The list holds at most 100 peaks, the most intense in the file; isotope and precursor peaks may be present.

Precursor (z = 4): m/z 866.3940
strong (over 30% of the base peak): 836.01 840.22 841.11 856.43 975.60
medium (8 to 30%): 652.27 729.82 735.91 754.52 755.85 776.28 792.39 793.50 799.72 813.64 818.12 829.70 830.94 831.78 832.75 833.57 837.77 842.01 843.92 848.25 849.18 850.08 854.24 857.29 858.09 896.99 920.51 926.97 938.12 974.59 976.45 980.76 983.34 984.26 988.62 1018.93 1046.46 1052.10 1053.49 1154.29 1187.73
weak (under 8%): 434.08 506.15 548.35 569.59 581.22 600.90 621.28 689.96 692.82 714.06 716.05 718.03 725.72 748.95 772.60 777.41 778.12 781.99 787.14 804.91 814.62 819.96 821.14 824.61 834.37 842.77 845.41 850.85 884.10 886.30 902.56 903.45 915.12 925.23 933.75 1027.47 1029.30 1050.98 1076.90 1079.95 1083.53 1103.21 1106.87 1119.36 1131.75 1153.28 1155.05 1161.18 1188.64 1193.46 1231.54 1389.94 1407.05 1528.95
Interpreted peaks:
434.08  y4
581.22  y5 +F
652.27  y6 +A
983.34  y9 +DSE
837.77  y16 2+
Suggested sequence: [Carbamidomethyl]-AANKELDEMC[Carbamidomethyl]LDLDLSGFTEGIDSEAFETGK
Confidence: 35%
Measured neutral mass: 3461.547 Da

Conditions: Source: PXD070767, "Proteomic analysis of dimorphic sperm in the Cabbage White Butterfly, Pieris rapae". Taxon: Pieris rapae rapae. Conditions of this sample: health: wild-caught adult male. Enzyme: trypsin. Mass spectrometer: Orbitrap Fusion Lumos. Fragmentation method: CID. Fragments were measured at unit resolution, so match them within 0.5 m/z.